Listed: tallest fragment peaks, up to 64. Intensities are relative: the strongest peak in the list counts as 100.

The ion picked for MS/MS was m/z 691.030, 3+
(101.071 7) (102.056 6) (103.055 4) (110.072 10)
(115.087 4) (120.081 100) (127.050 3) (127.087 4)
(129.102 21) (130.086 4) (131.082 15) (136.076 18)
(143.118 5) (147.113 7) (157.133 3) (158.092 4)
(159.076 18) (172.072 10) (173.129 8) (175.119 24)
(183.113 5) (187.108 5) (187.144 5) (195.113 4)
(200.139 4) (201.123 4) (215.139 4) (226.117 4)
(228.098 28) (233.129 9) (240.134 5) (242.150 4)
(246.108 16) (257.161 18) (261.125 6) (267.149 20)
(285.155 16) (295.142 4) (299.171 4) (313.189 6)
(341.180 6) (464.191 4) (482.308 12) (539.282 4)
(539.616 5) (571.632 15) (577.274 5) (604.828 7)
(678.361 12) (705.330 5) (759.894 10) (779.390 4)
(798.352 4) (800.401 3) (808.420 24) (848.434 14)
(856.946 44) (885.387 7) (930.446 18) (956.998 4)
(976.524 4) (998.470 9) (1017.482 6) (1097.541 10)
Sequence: SASLPPYFSQGPSNRPPIR (very high)
Modified residues: none | Molecular formula: C93H143N27O27 | Theoretical neutral mass: 2070.0647 Da | Matched intensity: 59% | Cleavages seen: 9 of 18 | From protein: Lymphocyte cytosolic protein 2 (LCP2, Q13094) | Species: Homo sapiens | Measured neutral mass: 2070.068 Da | Stretches of unproven order: S1-A2, S9-R15, P16-I18
Labelled peaks:
(101.071 7)(imm Q) (102.056 6)(?) (103.055 4)(?) (110.072 10)(?)
(115.087 4)(?) (120.081 100)(imm F) (127.050 3)(?) (127.087 4)(?)
(129.102 21)(?) (130.086 4)(?) (131.082 15)(a2) (136.076 18)(imm Y)
(143.118 5)(?) (147.113 7)(?) (157.133 3)(?) (158.092 4)(y1-NH3)
(159.076 18)(b2) (172.072 10)(?) (173.129 8)(int SL-CO) (175.119 24)(y1)
(183.113 5)(int SL-H2O) (187.108 5)(?) (187.144 5)(?) (195.113 4)(int PP)
(200.139 4)(?) (201.123 4)(int SL) (215.139 4)(?) (226.117 4)(?)
(228.098 28)(b3-H2O) (233.129 9)(int PY-CO) (240.134 5)(?) (242.150 4)(?)
(246.108 16)(b3) (257.161 18)(?) (261.125 6)(int PY) (267.149 20)(?)
(285.155 16)(?) (295.142 4)(?) (299.171 4)(?) (313.189 6)(?)
(341.180 6)(b4-H2O) (464.191 4)(?) (482.308 12)(y4) (539.282 4)(?)
(539.616 5)(?) (571.632 15)(?) (577.274 5)(?) (604.828 7)(y11²⁺)
(678.361 12)(y12²⁺) (705.330 5)(?) (759.894 10)(y13²⁺) (779.390 4)(?)
(798.352 4)(?) (800.401 3)(?) (808.420 24)(y14²⁺) (848.434 14)(y15-NH3²⁺)
(856.946 44)(y15²⁺) (885.387 7)(?) (930.446 18)(?) (956.998 4)(y17²⁺)
(976.524 4)(y9-NH3) (998.470 9)(?) (1017.482 6)(?) (1097.541 10)(?)

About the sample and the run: The sample analysed here came from Homo sapiens. Conditions of this sample: material: peripheral blood mononuclear cells; treatment: inflammatory stimulation; extract: cytoplasmic protein fraction; method: Q Exactive, shotgun LC-MS/MS. Fragmentation by HCD.